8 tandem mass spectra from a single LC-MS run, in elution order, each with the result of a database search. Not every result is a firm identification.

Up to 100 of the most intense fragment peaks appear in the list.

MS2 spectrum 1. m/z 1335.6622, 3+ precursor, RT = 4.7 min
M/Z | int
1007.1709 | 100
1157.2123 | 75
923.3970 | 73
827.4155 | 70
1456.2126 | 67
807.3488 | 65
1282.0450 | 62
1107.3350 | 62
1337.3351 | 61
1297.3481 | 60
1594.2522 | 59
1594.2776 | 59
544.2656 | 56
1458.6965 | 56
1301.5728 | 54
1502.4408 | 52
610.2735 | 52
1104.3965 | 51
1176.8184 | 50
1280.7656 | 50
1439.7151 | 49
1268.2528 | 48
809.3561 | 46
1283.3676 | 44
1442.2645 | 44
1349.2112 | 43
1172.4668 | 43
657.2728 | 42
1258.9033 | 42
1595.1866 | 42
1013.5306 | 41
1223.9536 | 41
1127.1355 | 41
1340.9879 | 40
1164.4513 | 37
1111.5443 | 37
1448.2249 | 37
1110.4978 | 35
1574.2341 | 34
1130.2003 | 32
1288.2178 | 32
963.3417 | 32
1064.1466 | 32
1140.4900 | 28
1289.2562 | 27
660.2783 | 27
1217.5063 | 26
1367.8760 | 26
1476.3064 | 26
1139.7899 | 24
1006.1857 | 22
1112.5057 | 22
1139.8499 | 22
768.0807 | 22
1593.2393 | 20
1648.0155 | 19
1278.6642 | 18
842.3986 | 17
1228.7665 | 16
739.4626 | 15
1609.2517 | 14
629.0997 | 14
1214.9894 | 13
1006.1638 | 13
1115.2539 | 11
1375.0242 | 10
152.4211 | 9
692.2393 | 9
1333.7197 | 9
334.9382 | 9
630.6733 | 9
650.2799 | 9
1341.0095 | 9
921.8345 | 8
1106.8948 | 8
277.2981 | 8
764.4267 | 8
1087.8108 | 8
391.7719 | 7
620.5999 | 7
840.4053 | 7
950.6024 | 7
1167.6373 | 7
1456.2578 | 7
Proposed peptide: LLC(cam)VFALDRFGDFVS(ph)DEVVAPVRETC(cam)AQTLGVVLK picked at isotope +1
Probability correct: 0.25
Other possibilities: GC(cam)LAGGGSPKQPFAALHQEQVLRNPHDAGPAGLPGIGAVC(cam) - 0.10; LLC(cam)VFALDRFGDFVSDEVVAPVRET(ph)C(cam)AQTLGVVLK picked at isotope +1 - 0.10; LLC(cam)VFALDRFGDFVSDEVVAPVRETC(cam)AQT(ph)LGVVLK picked at isotope +1 - 0.05
Labelled peaks for the leading candidate:
827.4155  b14²⁺
1594.2776  y28²⁺
1458.6965  b25²⁺
1574.2341  b27²⁺

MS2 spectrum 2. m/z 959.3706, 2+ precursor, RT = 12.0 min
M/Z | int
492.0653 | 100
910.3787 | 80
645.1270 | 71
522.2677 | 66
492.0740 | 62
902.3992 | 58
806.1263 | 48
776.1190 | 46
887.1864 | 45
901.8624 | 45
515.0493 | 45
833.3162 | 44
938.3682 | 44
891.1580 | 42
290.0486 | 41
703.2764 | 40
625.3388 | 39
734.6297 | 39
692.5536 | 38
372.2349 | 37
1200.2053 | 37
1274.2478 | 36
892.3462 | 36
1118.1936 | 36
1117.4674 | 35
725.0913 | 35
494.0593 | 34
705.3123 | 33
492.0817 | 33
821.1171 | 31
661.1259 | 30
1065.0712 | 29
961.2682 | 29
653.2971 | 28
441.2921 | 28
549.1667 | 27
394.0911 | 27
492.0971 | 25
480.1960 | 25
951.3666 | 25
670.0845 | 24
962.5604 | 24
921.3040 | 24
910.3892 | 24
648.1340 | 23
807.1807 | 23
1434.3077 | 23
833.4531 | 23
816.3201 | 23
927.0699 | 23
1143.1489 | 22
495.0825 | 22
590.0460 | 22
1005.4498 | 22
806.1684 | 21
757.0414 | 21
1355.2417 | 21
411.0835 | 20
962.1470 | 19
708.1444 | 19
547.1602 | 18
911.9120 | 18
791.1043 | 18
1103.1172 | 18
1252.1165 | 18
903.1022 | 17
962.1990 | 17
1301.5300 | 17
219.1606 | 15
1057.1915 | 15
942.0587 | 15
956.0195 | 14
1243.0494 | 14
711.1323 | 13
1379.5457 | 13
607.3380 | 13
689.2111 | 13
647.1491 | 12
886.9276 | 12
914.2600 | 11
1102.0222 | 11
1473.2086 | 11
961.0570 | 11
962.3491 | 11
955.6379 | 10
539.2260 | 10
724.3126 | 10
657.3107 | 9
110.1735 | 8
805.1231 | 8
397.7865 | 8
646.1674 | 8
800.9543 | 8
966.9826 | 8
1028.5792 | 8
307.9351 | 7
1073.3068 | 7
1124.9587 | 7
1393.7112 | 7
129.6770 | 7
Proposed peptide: SRKS(ph)PSPAGGGS(ph)S(ph)PYSR
Probability correct: 0.30
Other possibilities: SRKS(ph)PS(ph)PAGGGSS(ph)PYSR - 0.15; SRKSPS(ph)PAGGGS(ph)S(ph)PYSR - 0.05
Labelled peaks for the leading candidate:
910.3787  parent-H3PO4²⁺
522.2677  y4
625.3388  b6-H3PO4
372.2349  b3
705.3123  b6-H2O
1005.4498  b10
539.2260  b4

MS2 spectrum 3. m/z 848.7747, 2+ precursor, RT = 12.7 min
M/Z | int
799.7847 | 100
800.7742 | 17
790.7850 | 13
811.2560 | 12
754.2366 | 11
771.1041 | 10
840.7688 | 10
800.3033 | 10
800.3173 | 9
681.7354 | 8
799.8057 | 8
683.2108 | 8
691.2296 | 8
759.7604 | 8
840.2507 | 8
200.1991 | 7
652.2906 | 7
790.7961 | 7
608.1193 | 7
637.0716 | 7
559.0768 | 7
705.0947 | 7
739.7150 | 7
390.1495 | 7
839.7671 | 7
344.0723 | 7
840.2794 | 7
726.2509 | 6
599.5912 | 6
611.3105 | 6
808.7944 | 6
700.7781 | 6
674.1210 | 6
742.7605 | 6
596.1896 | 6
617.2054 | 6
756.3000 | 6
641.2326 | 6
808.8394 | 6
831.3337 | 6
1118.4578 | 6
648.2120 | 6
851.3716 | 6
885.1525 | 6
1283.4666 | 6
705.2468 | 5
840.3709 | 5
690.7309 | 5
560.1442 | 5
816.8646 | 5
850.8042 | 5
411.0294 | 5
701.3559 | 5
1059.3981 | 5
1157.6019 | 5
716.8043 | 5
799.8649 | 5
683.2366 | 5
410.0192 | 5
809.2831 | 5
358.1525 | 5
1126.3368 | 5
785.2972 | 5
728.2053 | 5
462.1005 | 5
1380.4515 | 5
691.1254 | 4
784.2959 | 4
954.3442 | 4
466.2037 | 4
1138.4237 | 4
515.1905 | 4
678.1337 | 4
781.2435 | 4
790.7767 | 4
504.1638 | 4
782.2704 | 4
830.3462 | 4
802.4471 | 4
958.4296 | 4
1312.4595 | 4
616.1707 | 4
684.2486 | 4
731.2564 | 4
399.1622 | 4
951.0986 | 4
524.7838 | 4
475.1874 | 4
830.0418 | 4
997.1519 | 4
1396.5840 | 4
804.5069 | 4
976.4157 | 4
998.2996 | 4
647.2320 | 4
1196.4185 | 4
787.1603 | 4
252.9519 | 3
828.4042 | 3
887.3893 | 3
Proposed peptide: FAS(ph)DDEHDEHDENG
Probability correct: 0.90
Calculated mass: 1695.5322 Da; Order taken from the database: F1-A2, S3-D4, E6-E9, H10-E12
Labelled peaks:
799.7847  parent-H3PO4²⁺
811.2560  b13²⁺
754.2366  b12²⁺
691.2296  y12-H3PO4²⁺ iso1
840.2507  parent-NH3²⁺
739.7150  y12²⁺
839.7671  parent-H2O²⁺
726.2509  y13-H3PO4²⁺
705.2468  b12-H3PO4²⁺
690.7309  y12-H3PO4²⁺
683.2366  y6-NH3
1126.3368  b9
1380.4515  y12-H3PO4
784.2959  b7-H3PO4
616.1707  b5
647.2320  b6-H3PO4
1196.4185  y10

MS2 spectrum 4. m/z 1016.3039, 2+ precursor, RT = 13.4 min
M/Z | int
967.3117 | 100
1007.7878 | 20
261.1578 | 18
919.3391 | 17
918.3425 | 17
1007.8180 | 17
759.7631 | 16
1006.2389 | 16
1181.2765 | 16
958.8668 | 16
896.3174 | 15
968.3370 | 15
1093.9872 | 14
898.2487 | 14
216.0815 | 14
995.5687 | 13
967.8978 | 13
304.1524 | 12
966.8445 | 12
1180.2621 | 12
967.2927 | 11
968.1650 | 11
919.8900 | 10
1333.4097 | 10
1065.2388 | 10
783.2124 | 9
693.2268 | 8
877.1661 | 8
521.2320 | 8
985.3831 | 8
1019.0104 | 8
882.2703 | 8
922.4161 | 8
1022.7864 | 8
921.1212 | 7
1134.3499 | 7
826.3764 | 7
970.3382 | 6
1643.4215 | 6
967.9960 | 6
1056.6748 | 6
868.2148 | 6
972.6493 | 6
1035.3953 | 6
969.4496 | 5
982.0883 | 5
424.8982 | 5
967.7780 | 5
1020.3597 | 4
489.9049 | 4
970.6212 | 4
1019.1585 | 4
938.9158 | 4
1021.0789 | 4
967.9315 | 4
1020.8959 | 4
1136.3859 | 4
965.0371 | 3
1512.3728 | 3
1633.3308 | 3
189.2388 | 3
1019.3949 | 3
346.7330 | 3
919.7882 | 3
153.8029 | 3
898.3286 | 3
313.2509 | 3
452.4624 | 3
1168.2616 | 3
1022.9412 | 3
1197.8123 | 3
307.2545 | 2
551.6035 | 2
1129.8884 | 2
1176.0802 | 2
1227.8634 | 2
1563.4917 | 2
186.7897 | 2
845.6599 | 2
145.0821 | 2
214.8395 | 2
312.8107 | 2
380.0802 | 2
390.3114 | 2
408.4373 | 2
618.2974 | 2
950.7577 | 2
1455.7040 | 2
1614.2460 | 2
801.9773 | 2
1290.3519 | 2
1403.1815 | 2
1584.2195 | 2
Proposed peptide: Y(ph)RS(ph)SEDS(ph)DSEDMENK
Probability correct: 0.15
Other possibilities: Y(ph)RSS(ph)EDS(ph)DSEDMENK - 0.10
Labelled peaks for the leading candidate:
967.3117  parent-H3PO4²⁺
1007.7878  parent-NH3²⁺
261.1578  y2
898.2487  b6
1180.2621  b8
1065.2388  b7
783.2124  b5
521.2320  y4
1134.3499  y9

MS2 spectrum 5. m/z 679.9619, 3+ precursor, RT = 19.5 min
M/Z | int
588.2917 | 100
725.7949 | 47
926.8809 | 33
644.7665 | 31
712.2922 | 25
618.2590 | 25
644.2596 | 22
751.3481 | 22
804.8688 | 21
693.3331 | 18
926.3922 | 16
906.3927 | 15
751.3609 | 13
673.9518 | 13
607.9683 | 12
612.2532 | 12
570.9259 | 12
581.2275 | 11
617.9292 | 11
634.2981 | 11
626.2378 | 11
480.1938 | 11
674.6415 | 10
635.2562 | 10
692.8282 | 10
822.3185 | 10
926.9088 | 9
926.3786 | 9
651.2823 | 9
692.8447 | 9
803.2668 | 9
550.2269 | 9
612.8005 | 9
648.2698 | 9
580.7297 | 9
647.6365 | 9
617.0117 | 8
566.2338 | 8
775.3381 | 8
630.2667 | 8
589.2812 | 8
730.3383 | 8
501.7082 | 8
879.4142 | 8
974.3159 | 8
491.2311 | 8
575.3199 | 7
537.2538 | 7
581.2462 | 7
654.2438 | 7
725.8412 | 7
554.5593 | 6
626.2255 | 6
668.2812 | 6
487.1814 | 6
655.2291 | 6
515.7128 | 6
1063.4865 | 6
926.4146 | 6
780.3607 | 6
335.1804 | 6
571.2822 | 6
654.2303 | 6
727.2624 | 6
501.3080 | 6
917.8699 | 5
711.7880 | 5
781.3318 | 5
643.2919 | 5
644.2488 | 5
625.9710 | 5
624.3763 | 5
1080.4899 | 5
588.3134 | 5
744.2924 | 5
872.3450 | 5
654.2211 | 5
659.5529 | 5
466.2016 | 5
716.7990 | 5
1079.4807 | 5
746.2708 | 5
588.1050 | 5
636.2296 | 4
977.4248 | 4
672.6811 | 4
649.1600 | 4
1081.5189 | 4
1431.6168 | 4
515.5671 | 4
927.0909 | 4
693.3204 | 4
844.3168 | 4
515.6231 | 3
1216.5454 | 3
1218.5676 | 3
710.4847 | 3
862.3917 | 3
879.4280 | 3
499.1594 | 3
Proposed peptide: SVY(ph)SHPAHAEQYPGGMAR
Probability correct: 0.99
Calculated mass: 2036.8564 Da; Order taken from the database: S1-V2, S4-H5, P6-A7, G14-R18
Labelled peaks:
588.2917  y6
725.7949  b12²⁺
644.7665  b11²⁺ iso1
644.2596  b11²⁺
804.8688  y15²⁺
751.3609  y7
673.9518  parent-H2O³⁺
617.9292  y16³⁺
634.2981  int. PAHAEQ
626.2378  a5
480.1938  b8²⁺
635.2562  b11-H2O²⁺
692.8282  y13²⁺
822.3185  b7
926.3786  y16²⁺
879.4142  y8
491.2311  y5
515.7128  b9²⁺
654.2303  b5
917.8699  y16-NH3²⁺
1080.4899  y10 iso1
466.2016  int. HAEQ
716.7990  b12-H2O²⁺
1079.4807  y10
636.2296  b5-H2O
1216.5454  y11
862.3917  y8-NH3
499.1594  b4-H2O

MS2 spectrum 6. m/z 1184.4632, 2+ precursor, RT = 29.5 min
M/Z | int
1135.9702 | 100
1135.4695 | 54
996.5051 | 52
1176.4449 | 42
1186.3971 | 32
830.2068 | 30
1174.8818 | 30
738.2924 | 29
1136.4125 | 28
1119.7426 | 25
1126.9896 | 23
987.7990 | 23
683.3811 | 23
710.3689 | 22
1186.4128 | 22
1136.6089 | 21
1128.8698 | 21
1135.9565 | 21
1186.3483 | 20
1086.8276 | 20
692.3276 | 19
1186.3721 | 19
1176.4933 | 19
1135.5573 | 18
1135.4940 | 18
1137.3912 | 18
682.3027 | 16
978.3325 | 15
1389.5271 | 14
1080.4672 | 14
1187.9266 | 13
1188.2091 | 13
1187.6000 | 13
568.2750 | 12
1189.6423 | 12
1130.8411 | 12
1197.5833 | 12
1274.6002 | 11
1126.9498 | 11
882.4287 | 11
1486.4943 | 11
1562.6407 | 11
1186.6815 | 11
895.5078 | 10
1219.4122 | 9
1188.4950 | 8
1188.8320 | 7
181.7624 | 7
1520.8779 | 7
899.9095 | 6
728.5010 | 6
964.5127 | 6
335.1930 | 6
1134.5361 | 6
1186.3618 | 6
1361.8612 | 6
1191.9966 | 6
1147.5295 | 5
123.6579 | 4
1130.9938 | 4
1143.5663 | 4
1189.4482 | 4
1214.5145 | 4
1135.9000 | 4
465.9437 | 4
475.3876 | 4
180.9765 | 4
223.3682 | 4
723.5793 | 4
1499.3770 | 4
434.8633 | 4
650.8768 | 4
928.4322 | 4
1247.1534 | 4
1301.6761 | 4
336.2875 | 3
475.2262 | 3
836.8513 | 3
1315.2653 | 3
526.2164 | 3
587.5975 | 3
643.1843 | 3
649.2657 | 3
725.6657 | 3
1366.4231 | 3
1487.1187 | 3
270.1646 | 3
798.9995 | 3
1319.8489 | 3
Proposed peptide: none found

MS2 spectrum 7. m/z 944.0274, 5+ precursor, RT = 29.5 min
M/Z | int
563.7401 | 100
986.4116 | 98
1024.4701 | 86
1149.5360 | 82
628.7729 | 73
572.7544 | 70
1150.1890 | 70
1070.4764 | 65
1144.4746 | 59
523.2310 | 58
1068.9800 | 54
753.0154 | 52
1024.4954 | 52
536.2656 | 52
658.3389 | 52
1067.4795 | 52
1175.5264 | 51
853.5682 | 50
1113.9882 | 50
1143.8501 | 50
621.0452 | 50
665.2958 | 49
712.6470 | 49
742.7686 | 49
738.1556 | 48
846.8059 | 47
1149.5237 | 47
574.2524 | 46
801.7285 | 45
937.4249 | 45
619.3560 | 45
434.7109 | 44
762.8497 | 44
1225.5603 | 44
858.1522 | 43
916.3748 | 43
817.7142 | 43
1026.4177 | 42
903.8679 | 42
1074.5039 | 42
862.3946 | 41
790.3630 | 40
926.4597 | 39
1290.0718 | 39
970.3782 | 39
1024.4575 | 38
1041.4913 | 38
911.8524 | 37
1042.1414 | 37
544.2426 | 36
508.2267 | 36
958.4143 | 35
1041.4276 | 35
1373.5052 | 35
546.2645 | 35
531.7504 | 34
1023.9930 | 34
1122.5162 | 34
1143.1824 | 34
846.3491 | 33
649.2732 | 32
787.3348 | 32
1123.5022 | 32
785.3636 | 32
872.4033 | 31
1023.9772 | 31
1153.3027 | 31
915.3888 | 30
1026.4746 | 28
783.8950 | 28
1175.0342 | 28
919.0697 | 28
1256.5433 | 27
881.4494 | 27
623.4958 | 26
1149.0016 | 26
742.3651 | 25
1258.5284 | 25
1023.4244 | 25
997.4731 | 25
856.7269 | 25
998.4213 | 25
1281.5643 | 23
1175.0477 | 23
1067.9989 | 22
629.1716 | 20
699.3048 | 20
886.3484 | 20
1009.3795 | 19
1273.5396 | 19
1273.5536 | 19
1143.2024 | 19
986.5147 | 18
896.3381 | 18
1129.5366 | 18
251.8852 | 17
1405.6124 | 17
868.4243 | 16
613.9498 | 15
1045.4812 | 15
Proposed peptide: unknown

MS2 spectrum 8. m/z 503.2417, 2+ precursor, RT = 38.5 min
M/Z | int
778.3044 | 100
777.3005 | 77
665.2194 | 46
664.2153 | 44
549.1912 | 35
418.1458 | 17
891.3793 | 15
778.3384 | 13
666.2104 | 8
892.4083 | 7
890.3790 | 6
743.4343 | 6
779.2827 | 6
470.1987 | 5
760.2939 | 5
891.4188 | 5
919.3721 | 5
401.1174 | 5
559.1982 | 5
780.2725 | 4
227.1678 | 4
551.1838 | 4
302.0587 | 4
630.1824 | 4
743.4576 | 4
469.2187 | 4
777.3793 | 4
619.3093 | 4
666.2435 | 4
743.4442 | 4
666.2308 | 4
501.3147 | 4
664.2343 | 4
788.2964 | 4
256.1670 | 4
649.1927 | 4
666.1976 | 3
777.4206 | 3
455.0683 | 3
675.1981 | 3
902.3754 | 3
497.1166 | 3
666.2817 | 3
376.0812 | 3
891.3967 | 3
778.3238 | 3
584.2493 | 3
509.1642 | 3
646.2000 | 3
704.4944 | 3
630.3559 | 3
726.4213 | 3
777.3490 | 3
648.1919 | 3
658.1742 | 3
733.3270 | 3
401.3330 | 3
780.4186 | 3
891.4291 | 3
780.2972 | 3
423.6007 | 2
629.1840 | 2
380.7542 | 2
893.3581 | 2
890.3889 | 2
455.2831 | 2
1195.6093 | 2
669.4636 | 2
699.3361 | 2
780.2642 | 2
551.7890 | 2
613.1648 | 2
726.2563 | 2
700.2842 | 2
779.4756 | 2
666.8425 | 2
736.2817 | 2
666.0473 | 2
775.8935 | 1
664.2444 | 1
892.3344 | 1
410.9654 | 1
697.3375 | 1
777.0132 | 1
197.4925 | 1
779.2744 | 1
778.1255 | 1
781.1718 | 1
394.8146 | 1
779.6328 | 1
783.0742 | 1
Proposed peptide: LLLDMY(ph)R picked at isotope +2
Probability correct: 0.50
Other possibilities: IILDMY(ph)R picked at isotope +2 - 0.50
Labelled peaks for the leading candidate:
777.3005  y5
665.2194  y4 iso1
664.2153  y4
549.1912  y3
418.1458  y2
401.1174  y2-NH3
891.3967  y6 iso1
646.2000  y4-H2O
890.3889  y6
455.2831  b4

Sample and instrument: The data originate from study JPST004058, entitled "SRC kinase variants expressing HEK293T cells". The origin of the sample is Homo sapiens. The sample: strain: HEK293T; material: cell lysate; extract: TiO2 phosphopeptide enrichment. Protease: trypsin.